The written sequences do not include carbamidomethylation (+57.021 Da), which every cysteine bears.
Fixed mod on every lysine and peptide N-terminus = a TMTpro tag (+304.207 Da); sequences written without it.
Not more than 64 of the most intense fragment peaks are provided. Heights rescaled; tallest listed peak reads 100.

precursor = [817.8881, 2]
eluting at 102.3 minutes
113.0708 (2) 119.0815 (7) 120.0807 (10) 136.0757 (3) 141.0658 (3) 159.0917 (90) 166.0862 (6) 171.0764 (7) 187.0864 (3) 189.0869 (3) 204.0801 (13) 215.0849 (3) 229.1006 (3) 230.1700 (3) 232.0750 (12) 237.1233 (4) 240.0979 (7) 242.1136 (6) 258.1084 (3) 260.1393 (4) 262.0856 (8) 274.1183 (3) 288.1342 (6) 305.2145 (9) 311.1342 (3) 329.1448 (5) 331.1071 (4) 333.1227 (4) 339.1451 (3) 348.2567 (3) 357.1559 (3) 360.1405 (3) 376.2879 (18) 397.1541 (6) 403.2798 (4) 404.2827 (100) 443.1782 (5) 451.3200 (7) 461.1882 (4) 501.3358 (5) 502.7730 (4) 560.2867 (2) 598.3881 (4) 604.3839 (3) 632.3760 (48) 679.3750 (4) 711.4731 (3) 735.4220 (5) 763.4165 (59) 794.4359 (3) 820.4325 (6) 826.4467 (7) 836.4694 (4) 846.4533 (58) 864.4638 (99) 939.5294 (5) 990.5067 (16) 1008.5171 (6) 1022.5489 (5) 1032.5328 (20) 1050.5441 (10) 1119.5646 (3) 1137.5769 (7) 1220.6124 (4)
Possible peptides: {"VPMMTWSTCAF": "almost certain"}
Precursor error: -0.7 ppm
Backbone bonds with an ion: 10 of 10
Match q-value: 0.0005
Peptide ends: one end was not made by the enzyme
Stretches of unproven order: none
Fragment assignments: 166.0862 y1, 237.1233 y2, 397.1541 y3, 404.2827 b1, 501.3358 b2, 632.3760 b3, 763.4165 b4, 864.4638 b5, 1050.5441 b6, 1137.5769 b7, 846.4533 b5-H2O, 1032.5328 b6-H2O, 1119.5646 b7-H2O, 1220.6124 b8-H2O, 376.2879 a1, 604.3839 a3, 735.4220 a4, 836.4694 a5, 1022.5489 a6, 171.0764 internal ST-H2O, 189.0869 internal ST, 204.0801 internal CA-CO, 229.1006 internal PM, 232.0750 internal CA, 260.1393 internal TW-CO, 262.0856 internal TC, 274.1183 internal WS, 288.1342 internal TW, 333.1227 internal TCA, 360.1405 internal PMM, 461.1882 internal PMMT, 120.0807 Imm-F, 159.0917 Imm-W, 305.2145 cleaved tag

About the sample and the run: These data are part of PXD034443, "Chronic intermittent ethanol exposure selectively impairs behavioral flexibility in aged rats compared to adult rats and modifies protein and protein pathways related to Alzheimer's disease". The sample under study is from Rattus norvegicus. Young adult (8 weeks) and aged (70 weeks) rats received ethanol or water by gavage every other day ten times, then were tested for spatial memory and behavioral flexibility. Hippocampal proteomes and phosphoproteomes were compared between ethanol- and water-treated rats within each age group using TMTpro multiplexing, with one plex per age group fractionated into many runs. Sample conditions: material: hippocampus; time: aged (70 weeks old at start); tmt mix: ethanol gavage and water gavage rats; fraction: 5. The proteins were cleaved with trypsin. MS instrument: Q Exactive HF.